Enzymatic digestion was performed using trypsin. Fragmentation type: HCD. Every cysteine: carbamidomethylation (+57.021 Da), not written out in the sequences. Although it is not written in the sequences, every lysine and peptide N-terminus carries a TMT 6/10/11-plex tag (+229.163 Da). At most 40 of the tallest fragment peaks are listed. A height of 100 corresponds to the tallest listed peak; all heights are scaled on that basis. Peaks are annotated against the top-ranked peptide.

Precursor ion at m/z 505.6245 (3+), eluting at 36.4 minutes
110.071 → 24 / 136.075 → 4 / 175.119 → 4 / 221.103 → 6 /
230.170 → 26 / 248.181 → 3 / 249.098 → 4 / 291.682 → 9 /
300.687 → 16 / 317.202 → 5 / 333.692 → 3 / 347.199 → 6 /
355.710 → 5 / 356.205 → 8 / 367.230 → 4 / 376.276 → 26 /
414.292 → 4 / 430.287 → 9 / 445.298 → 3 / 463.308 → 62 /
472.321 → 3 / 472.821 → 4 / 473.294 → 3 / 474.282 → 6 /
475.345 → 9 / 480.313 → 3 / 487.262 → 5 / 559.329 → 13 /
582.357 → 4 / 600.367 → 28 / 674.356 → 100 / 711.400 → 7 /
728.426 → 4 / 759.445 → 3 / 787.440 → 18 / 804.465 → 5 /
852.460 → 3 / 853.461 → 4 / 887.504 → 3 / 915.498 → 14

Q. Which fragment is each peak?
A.
110.071,H immonium
230.170,intact tag
291.682,y3-H2O++
300.687,y3++
317.202,b1
355.710,y4-H2O++
356.205,y4-NH3++
376.276,y1
430.287,b2
445.298,y2-H2O
463.308,y2
559.329,b3
582.357,y3-H2O
600.367,y3
674.356,b4
711.400,y4-NH3
728.426,y4
759.445,a5
787.440,b5
887.504,a6
915.498,b6

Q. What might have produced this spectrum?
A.
1) SLEDIQHSK [0.99]

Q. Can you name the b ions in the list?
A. b1, b2, b3, b4, b5 and b6.

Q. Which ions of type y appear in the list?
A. y1, y2, y3 and y4.